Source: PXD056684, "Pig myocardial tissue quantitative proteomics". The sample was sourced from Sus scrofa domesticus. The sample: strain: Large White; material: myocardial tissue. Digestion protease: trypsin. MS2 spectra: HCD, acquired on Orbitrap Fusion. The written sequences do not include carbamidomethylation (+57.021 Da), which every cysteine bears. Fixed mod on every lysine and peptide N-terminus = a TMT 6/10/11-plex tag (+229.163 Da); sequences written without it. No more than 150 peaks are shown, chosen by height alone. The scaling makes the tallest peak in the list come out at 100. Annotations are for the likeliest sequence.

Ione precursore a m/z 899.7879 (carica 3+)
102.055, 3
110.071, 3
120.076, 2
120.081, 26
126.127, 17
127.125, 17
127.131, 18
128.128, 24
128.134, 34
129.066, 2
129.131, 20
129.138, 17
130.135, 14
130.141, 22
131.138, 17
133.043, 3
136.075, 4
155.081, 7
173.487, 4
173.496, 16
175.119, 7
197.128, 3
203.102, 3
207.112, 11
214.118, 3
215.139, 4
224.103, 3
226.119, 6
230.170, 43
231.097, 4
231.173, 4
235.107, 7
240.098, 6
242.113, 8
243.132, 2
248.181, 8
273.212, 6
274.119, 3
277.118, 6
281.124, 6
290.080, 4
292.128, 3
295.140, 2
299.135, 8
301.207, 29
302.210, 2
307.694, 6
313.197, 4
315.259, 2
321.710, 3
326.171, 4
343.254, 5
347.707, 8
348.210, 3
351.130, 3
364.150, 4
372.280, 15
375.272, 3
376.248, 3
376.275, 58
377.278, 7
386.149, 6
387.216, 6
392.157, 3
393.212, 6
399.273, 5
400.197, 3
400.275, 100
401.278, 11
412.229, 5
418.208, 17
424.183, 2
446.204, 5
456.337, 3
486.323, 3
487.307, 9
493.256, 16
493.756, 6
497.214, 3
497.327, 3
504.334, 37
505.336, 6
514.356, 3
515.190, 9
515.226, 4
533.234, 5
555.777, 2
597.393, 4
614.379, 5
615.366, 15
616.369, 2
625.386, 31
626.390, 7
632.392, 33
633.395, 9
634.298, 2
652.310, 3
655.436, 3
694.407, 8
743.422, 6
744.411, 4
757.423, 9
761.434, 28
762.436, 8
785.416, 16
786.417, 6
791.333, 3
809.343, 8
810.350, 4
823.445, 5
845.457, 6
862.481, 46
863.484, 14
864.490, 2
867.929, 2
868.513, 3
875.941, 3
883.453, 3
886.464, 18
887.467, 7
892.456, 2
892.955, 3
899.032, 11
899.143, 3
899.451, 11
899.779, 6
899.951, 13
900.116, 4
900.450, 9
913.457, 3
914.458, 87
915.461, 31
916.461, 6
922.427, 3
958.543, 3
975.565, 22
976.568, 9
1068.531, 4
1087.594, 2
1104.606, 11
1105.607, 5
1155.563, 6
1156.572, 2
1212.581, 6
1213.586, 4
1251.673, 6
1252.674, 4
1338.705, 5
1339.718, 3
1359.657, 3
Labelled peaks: 400.275 b2, 914.458 b6, 376.275 y1, 862.481 y5, 230.170 cleaved tag, 504.334 y2, 128.134 reporter, 632.392 y3, 915.461 b6 M+1, 625.386 b4, 301.207 b1, 761.434 y4, 120.081 Imm-F, 128.128 reporter, 975.565 y6, 130.141 reporter, 129.131 reporter, 886.464 a6, 127.131 reporter, 126.127 reporter, 127.125 reporter, 129.138 reporter, 131.138 reporter, 785.416 b5, 615.366 y3-NH3, 372.280 a2, 130.135 reporter, 863.484 y5 M+1, 401.278 b2 M+1, 1104.606 y7, 207.112 int FS-CO, 757.423 a5, 487.307 y2-NH3, 633.395 y3 M+1, 976.568 y6 M+1, 515.190 int PQCE, 762.436 y4 M+1, 242.113 int PGS, 299.135 int PGSG, 377.278 y1 M+1, 155.081 int PG, 887.467 a6 M+1, 626.390 b4 M+1, 235.107 int FS, 277.118 int FE, 505.336 y2 M+1, 226.119 int PQ, 786.417 b5 M+1, 273.212 a1, 743.422 y4-H2O, 845.457 y5-NH3, 1155.563 b9, 386.149 int PQC, 916.461 b6 M+2, 1212.581 b10, 1251.673 y8, 533.234 int PGSGFS, 1338.705 y9, 614.379 y3-H2O, 1105.607 y7 M+1, 446.204 int PGSGF, 1068.531 b8, 290.080 int CE, 1213.586 b10 M+1, 231.173 cleaved tag M+1, 231.097 int TE, 1252.674 y8 M+1, 597.393 a4, 364.150 int SFE, 215.139 int LT, 744.411 y4-NH3, 892.955 y14++ M+1, 486.323 y2-H2O, 1339.718 y9 M+1, 133.043 Imm-C(cam), 292.128 int SGF, 958.543 y6-NH3, 197.128 int VP, 102.055 Imm-E, 203.102 int TE-CO, 224.103 int PGS-H2O, 497.327 b3, 274.119 int SGF-H2O, 1359.657 b11, 883.453 y14-H2O++, 616.369 y3-NH3 M+1, 1156.572 b9 M+1, 302.210 b1 M+1, 892.456 y14++, 864.490 y5 M+2, 243.132 int EL
Suggested sequence: AVPQCEPGSGFSFELTEQQK
Confidence: 0.99
Chemical formula: C113[13C]8H187N27[15N]2O38S; Monoisotopic mass: 2696.3522 Da; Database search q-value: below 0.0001; Precursor neutral mass: 2696.342 Da